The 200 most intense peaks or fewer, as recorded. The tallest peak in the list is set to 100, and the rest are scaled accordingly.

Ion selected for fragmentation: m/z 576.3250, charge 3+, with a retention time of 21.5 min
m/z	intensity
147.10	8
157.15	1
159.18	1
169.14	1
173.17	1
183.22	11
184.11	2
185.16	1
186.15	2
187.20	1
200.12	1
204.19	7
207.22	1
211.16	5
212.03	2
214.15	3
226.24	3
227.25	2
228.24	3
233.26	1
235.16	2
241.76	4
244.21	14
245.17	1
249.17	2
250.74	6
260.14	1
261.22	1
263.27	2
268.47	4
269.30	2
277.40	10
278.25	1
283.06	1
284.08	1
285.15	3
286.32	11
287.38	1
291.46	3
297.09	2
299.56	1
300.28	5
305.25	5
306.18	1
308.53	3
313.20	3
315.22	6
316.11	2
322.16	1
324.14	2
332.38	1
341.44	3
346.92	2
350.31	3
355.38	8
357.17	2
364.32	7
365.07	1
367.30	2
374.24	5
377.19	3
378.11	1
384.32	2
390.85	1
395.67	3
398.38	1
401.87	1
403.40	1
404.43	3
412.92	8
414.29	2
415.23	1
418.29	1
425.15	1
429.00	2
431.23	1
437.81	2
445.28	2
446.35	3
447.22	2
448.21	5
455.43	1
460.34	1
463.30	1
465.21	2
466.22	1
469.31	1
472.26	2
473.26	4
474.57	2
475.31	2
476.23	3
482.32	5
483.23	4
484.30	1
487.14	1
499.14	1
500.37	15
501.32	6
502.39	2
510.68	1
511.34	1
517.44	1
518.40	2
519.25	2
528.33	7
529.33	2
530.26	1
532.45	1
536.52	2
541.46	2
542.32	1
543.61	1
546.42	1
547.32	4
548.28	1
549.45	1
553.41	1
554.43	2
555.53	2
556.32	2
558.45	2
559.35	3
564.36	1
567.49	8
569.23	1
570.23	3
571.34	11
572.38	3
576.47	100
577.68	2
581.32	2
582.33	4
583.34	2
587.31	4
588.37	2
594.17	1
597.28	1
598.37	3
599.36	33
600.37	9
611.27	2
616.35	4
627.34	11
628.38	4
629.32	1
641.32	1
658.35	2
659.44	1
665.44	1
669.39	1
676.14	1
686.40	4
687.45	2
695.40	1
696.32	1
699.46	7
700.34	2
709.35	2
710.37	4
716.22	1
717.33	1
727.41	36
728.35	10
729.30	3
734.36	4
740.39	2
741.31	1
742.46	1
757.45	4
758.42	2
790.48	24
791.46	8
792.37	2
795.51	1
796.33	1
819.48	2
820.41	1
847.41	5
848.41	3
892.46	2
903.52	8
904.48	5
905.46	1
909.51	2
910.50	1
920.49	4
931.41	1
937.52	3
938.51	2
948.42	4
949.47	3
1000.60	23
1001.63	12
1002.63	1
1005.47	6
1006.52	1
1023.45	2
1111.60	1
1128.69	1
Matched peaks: y1 = 147.10, y2 = 244.21, b4++ = 250.74, b2 = 285.15, b5++ = 300.28, y3 = 315.22, b6++ = 364.32, b7++ = 412.92, y4 = 414.29, b4 = 500.37, b4 iso1 = 501.32, y5 = 528.33, y5 iso1 = 529.33, b5-NH3 = 582.33, b5 = 599.36, y6 = 627.34, y6 iso1 = 628.38, b6-NH3 = 710.37, b6 = 727.41, b6 iso1 = 728.35, y7 = 790.48, y7 iso1 = 791.46, y8 = 903.52, y8 iso1 = 904.48, b8 = 937.52, b8 iso1 = 938.51, y9 = 1000.60, y9 iso1 = 1001.63, y10 = 1128.69
Matches:
1. QRQSVQPLYVNVAPK, 99%
Chemical formula: C77H127N23O22
Explained intensity: 35%
Neutral mass: 1725.953 Da

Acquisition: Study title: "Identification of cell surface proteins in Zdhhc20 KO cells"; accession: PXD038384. Organism: Mus musculus. Conditions of this sample: material: pancreatic cancer cells; genotype: wild type (parental); extract: cell surface biotinylation enrichment. Digestion enzyme: trypsin. Spectra were acquired by HCD fragmentation; the instrument was Orbitrap Fusion Lumos. The fragment scans are low resolution (about ±0.5 m/z).